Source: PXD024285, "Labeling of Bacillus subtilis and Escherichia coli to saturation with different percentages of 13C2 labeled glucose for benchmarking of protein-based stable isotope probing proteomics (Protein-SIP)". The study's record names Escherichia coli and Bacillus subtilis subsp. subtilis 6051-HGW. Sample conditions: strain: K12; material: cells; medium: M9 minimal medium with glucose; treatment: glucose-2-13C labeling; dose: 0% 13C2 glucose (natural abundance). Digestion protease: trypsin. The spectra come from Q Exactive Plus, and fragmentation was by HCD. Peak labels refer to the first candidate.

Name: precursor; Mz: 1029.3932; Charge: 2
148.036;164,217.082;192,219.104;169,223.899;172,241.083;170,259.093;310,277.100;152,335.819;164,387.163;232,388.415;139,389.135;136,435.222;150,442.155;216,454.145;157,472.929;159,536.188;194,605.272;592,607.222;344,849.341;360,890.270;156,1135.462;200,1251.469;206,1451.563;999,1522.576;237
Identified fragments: SE internal at 217.082; y2-H2O at 259.093; y2 at 277.100; b3 at 387.163; y5 at 536.188; b5 at 605.272; y6 at 607.222; b7 at 849.341; b11 at 1251.469; b13 at 1451.563; b14 at 1522.576
Top candidate: RDDFAN[+0.9840]ETADDAEAGDSEE [80%]